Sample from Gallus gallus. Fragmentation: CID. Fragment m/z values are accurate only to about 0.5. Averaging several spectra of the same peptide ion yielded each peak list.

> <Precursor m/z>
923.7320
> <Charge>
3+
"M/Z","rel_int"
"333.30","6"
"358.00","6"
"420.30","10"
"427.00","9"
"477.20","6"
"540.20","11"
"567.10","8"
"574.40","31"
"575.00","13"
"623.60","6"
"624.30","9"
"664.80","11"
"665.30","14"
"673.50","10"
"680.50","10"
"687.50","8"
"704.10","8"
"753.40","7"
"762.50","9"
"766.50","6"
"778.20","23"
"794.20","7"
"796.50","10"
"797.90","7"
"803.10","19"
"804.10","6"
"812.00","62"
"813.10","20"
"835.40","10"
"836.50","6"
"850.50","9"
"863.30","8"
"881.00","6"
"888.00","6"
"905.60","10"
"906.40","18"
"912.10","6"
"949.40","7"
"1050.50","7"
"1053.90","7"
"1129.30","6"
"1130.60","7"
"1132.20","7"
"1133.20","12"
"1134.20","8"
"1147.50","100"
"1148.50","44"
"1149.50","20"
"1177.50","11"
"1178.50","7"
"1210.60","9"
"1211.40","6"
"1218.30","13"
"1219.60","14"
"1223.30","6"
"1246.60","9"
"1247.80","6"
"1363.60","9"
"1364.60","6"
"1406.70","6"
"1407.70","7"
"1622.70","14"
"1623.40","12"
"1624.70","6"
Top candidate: KSDC(cam)GEWQWSVC(cam)VPTNGDC(cam)GLGTR
Confidence in the match: near certain, 99%
Chemical formula: C114H173N35O40S3
Calculated mass: 2768.1741 Da
Matched intensity: 50%
Backbone bonds with an ion: 10 of 23
Protein match: Pleiotrophin (PTN, P32760)
Protein positions: 42-65
Protein's organism: Gallus gallus
Explained peaks: y3 at 333.30; y11^2 at 574.40; y13^2 at 704.10; b12^2 at 762.50; b13-H2O^2 at 803.10; b13^2 at 812.00; y8 at 835.40; y8 iso1 at 836.50; b7 at 863.30; y16-H2O^2 at 881.00; y9 at 949.40; y10 at 1050.50; b18^2 at 1053.90; y11-NH3 at 1130.60; y11 at 1147.50; y11 iso1 at 1148.50; b9 at 1177.50; b9 iso1 at 1178.50; y12 at 1246.60; b11 at 1363.60; b11 iso1 at 1364.60; y13 at 1406.70; b13 at 1622.70